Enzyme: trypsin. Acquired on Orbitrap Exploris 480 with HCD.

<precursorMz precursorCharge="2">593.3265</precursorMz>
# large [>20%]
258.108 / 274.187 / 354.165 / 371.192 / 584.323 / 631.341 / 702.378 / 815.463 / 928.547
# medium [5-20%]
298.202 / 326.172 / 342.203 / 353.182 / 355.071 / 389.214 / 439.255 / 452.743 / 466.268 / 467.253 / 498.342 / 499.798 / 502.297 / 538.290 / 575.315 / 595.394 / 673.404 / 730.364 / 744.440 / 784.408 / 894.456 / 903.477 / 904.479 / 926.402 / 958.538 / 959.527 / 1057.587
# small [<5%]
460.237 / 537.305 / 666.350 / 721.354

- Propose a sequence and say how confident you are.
  QELLAELDVR 99%

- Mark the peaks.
  274.187 y2
389.214 y3
502.297 y4
631.341 y5
702.378 y6
815.463 y7
928.547 y8
1057.587 y9
258.108 b2
371.192 b3
353.182 b3-H2O
354.165 b3-NH3
466.268 b4-H2O
467.253 b4-NH3
537.305 b5-H2O
538.290 b5-NH3
666.350 b6-H2O
894.456 b8-H2O
584.323 prec-H2O^2+